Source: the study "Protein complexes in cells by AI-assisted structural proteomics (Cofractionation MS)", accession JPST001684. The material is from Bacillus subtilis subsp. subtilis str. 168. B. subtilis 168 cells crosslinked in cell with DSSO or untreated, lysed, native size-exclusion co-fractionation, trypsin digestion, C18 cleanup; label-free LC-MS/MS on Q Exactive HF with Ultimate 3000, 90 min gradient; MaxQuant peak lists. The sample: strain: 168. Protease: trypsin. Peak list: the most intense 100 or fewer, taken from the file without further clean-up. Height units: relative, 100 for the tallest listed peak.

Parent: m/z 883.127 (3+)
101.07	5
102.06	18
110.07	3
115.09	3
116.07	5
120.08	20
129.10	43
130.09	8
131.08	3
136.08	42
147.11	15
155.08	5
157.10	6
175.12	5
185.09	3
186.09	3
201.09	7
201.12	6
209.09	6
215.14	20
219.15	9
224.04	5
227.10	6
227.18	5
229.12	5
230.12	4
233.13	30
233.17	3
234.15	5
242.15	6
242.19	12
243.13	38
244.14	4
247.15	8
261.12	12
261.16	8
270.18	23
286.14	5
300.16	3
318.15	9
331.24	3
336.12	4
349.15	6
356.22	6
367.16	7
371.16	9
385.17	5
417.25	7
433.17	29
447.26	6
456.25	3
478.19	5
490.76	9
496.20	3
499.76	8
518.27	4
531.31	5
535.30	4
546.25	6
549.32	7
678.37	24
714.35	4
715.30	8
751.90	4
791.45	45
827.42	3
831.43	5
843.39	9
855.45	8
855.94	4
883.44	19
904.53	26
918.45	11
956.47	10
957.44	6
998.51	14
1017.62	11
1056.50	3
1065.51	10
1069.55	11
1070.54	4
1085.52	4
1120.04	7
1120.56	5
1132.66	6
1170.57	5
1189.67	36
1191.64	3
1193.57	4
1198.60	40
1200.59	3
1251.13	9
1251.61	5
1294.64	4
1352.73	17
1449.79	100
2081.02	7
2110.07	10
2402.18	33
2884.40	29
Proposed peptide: LEIKPSADSGAEPYGDLIIE[Methyl]TSSLK
How sure: 25%
Alternative assignments: other (75%)
Annotation:
102.06: imm(E)
129.10: y1-H2O
130.09: y1-NH3
136.08: imm(Y)
147.11: y1
157.10: int PS-CO
185.09: int PS
201.09: int AE
201.12: int SL
209.09: int EP-H2O
215.14: a2
227.10: int EP
227.18: int LI
229.12: int DL
233.13: int PY-CO
234.15: b4-NH3 2+
242.19: y2-H2O
243.13: b2
244.14: b2 M+1
261.12: int PY
286.14: int GDL
318.15: int PYG
336.12: int YGD
356.22: b3
371.16: int PSAD
433.17: int PYGD
490.76: b10-H2O 2+
499.76: b10 2+
535.30: y5
546.25: int PYGDL
678.37: y6
791.45: y7
904.53: y8
998.51: b10
1017.62: y9
1069.55: b11
1132.66: y10
1189.67: y11
1198.60: b12
1251.13: b24 2+
1352.73: y12
1449.79: y13